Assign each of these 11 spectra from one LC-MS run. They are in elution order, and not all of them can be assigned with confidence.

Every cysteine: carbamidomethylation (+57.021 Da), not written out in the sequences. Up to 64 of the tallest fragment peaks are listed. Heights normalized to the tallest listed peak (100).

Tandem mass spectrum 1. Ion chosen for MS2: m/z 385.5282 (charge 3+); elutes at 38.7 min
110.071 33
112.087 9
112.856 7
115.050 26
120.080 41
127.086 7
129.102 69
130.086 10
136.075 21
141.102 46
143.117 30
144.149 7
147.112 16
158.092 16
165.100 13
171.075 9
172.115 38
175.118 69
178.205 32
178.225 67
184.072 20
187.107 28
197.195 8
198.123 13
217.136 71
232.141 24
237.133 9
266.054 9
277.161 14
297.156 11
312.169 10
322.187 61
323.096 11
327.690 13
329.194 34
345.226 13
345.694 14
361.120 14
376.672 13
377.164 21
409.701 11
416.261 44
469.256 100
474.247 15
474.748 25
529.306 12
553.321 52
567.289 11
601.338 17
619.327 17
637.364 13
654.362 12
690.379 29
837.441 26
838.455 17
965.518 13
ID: NNQSK[+114.0429]FFR
Confidence: highly likely, 90%
Monoisotopic mass: 1153.5629 Da; Cleavages seen: 3 of 7
Peak identities: R-NH3 immonium at 112.087, F immonium at 120.080, y(1)-NH3 at 158.092, y(1) at 175.118, y(2) at 322.187, y(3) at 469.256

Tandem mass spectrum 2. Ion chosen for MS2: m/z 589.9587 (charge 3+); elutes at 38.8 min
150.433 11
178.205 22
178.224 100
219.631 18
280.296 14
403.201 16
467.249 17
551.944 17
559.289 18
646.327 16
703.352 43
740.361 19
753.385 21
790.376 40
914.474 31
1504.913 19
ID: KDIESYK[+114.0429]SGSGVNNR
Confidence: more likely than not, 70%
Not ruled out: K[+114.0429]DIESYKSGSGVNNR - less likely, 20%
Peak identities, assuming the first: y(3) at 403.201, y(5) at 559.289, y(6) at 646.327, y(7) at 703.352, b(13)++ at 740.361, y(8) at 790.376

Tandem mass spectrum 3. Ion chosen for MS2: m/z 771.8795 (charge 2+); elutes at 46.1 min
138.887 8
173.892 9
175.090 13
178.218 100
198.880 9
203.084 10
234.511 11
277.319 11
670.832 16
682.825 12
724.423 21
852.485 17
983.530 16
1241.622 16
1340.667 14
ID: AMVEEMQGHLK[+114.0429]R
Confidence: highly likely, 90%
Monoisotopic mass: 1541.7443 Da; Cleavages seen: 5 of 11
Peak identities: a(2) at 175.090, b(2) at 203.084, y(10)++ at 670.832, y(5) at 724.423, y(6) at 852.485, y(7) at 983.530, y(9) at 1241.622, y(10) at 1340.667

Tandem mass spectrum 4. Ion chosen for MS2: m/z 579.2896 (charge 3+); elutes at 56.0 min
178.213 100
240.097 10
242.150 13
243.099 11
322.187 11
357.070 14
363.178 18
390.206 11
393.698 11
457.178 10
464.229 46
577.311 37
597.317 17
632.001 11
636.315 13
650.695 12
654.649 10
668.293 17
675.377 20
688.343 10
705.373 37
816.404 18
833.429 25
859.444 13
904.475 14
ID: QQGEK[+114.0429]FAQQITGMR
Confidence: highly likely, 90%
Monoisotopic mass: 1734.8472 Da; Cleavages seen: 6 of 13
Peak identities: b(2)-NH3 at 240.097, QI internal at 242.150, y(3) at 363.178, y(4) at 464.229, y(5) at 577.311, b(5)-NH3 at 668.293, y(6)-NH3 at 688.343, y(6) at 705.373, y(7)-NH3 at 816.404, y(7) at 833.429, y(8) at 904.475

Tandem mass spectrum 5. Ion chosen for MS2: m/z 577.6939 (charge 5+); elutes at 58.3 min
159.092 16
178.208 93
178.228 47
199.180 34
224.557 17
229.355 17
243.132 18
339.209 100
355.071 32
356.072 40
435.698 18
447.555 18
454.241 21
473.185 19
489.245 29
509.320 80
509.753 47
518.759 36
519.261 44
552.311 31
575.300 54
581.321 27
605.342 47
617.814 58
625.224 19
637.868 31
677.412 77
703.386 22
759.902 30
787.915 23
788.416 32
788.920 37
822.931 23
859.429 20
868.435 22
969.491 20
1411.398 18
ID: M[+15.9949]PLK[+114.0429]TLHPLLEDGCIEDDPAPHKK
Confidence: highly likely, 90%
Monoisotopic mass: 2883.4259 Da; Cleavages seen: 9 of 23
Peak identities: LE internal at 243.132, y(6)++ at 339.209, y(8)++ at 454.241, y(4) at 509.320, y(9)-H2O++ at 509.753, y(9)++ at 518.759, y(9)++ isotope at 519.261, y(10)++ at 575.300, b(9)++ at 581.321, b(10)++ at 637.868, y(6) at 677.412, b(12)++ at 759.902, b(13)++ at 788.416, b(13)++ isotope at 788.920, b(14)-H2O++ at 859.429, b(14)++ at 868.435

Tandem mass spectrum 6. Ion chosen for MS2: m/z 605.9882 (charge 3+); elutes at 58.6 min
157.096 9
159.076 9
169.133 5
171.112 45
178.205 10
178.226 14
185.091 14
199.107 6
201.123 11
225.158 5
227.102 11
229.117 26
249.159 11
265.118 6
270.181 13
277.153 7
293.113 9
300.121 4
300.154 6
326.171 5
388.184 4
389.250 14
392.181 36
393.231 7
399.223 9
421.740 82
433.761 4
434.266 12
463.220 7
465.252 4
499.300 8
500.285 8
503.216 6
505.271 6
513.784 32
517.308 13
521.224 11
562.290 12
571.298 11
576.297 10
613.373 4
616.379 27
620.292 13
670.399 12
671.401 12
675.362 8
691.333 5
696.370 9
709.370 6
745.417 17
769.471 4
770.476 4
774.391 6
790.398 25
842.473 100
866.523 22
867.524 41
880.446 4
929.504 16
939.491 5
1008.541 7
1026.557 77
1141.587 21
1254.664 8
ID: VAVEYLDPSPEVQK[+114.0429]K
Confidence: highly likely, 90%
Not ruled out: VAVEYLDPSPEVQKK[+114.0429] - less likely, 10%
Monoisotopic mass: 1814.9414 Da; Cleavages seen: 12 of 14
Peak identities, assuming the first: PS-CO internal at 157.096, b(2) at 171.112, PS internal at 185.091, PE-CO internal at 199.107, VE-CO internal at 201.123, PE internal at 227.102, VE internal at 229.117, YL-CO internal at 249.159, EY-CO internal at 265.118, b(3) at 270.181, YL internal at 277.153, EY internal at 293.113, DPS internal at 300.121, AVE internal at 300.154, LDP internal at 326.171, y(2) at 389.250, VEY internal at 392.181, b(4) at 399.223, y(6)++ at 421.740, AVEY internal at 463.220, y(7)++ at 465.252, y(3)-H2O at 499.300, y(3)-NH3 at 500.285, y(8)-NH3++ at 505.271, y(8)++ at 513.784, y(3) at 517.308, EYLD internal at 521.224, b(5) at 562.290, y(9)++ at 571.298, y(4) at 616.379, b(6) at 675.362, PEVQK[+114.0429] internal at 696.370, y(11)++ at 709.370, y(5) at 745.417, b(7) at 790.398, y(6) at 842.473, y(7) at 929.504, y(8)-H2O at 1008.541, y(8) at 1026.557, y(9) at 1141.587, y(10) at 1254.664

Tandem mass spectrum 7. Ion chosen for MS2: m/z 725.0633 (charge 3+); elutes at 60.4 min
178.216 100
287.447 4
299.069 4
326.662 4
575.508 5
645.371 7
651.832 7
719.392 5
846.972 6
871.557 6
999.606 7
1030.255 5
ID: TLEHLQLSHDQLLEVK[+114.0429]R
Confidence: highly likely, 90%
Monoisotopic mass: 2172.1651 Da; Cleavages seen: 4 of 16
Peak identities: y(4) at 645.371, b(11)++ at 651.832, parent-NH3+++ at 719.392, y(13)++ at 846.972, y(7) at 999.606

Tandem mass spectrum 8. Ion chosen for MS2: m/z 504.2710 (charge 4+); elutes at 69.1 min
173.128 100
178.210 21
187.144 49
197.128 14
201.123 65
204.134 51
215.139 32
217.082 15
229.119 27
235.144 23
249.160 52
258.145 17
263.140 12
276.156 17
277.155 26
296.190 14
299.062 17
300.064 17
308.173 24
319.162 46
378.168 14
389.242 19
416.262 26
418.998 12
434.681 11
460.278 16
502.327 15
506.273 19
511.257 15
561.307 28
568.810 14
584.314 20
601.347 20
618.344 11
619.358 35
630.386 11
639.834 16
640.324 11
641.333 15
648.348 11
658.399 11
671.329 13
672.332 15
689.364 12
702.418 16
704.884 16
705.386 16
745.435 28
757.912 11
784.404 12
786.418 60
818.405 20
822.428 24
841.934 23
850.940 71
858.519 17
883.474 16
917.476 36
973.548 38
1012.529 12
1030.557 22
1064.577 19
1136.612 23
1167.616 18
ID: ININESAK[+114.0429]IIDLYHEK
Confidence: highly likely, 90%
Monoisotopic mass: 2013.0531 Da; Cleavages seen: 5 of 15
Peak identities: y(2)-H2O at 258.145, y(2) at 276.156, b(6) at 671.329, y(5)-NH3 at 672.332, y(5) at 689.364, y(7) at 917.476, y(8) at 1030.557

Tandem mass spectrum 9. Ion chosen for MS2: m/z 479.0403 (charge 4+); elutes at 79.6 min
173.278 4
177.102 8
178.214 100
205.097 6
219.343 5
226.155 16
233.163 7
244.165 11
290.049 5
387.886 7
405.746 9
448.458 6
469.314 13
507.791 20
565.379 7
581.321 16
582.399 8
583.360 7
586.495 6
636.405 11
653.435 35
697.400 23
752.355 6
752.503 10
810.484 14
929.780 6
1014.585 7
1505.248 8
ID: KIILNAVFGFINNPKPK
Confidence: almost certain, 99%
Monoisotopic mass: 1912.1298 Da; Cleavages seen: 9 of 16
Peak identities: FG-CO internal at 177.102, FG internal at 205.097, y(2)-H2O at 226.155, y(2) at 244.165, y(10)+++ at 387.886, y(7)++ at 405.746, y(4) at 469.314, y(9)++ at 507.791, y(10)++ at 581.321, b(5) at 582.399, y(5) at 583.360, b(6)-NH3 at 636.405, b(6) at 653.435, y(6) at 697.400, b(7) at 752.503, y(7) at 810.484

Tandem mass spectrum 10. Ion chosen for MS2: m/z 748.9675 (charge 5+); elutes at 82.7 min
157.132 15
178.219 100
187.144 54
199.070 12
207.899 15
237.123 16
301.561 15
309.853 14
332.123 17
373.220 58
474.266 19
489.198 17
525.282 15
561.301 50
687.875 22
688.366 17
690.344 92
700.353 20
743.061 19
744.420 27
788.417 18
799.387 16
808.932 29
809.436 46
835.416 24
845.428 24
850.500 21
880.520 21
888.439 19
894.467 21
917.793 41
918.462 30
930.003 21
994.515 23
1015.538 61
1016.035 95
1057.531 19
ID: LLRPSLAELHDELEK[+114.0429]EPFEDGFANGEESTPTR
Confidence: highly likely, 90%
Monoisotopic mass: 3739.7966 Da; Cleavages seen: 11 of 31
Peak identities: y(3) at 373.220, y(4) at 474.266, PFED internal at 489.198, y(5) at 561.301, b(12)++ at 687.875, y(6) at 690.344, b(13)++ at 744.420, b(14)++ at 808.932, b(14)++ isotope at 809.436, b(8) at 880.520, b(23)+++ at 917.793, b(15)++ at 930.003, b(16)++ at 994.515

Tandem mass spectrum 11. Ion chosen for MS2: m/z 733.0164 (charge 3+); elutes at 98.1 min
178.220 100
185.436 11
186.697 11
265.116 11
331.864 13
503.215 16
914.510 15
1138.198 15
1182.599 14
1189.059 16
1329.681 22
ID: EYLDFAEFEDTLK[+114.0429]TFSK
Confidence: about even, 50%
Not ruled out: EYLDFAEFEDTLKTFSK[+114.0429] - less likely, 10%
Peak identities, assuming the first: a(2) at 265.116, b(4)-H2O at 503.215, y(9) at 1182.599, y(10) at 1329.681

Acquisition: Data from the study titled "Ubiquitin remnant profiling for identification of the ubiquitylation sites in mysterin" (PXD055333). Organism: Homo sapiens. Conditions of this sample: strain: HEK293T; material: cells; genotype: mysterin wild type overexpression; extract: K-ε-GG ubiquitin remnant peptide enrichment. Digestion enzyme: trypsin. Acquired on Orbitrap Fusion Lumos with HCD.